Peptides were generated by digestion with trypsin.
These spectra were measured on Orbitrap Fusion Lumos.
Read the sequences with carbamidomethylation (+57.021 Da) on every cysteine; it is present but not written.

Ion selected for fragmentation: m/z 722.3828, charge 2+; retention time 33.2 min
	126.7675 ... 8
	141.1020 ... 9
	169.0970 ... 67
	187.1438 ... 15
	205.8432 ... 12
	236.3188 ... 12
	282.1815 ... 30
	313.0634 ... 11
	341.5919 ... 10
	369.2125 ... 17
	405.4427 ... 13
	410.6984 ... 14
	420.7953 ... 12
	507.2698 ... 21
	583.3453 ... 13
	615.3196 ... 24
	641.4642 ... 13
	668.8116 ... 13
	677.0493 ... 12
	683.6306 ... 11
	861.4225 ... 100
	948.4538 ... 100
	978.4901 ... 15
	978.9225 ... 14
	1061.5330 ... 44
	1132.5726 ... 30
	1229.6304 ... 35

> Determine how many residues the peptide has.
Length: 13 residues.

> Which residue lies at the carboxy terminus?
Arginine, R.

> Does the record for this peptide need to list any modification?
No, there is none to report.

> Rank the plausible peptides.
{"LTPALSPQEAFNR": "high, 99%"}

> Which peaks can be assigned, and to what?
141.1020: internal-PA-CO; 169.0970: internal-PA; 187.1438: a2; 282.1815: internal-PAL; 369.2125: internal-PALS; 507.2698: y4; 583.3453: b6; 615.3196: y11²⁺; 861.4225: y7; 948.4538: y8; 1061.5330: y9; 1132.5726: y10; 1229.6304: y11

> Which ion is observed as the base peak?
m/z 861.4225 is y7: the last 7 residues (PQEAFNR), charge 1+.

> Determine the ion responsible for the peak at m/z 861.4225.
You are looking at y7 at m/z 861.4225, which corresponds to the last 7 residues (PQEAFNR), charge 1+.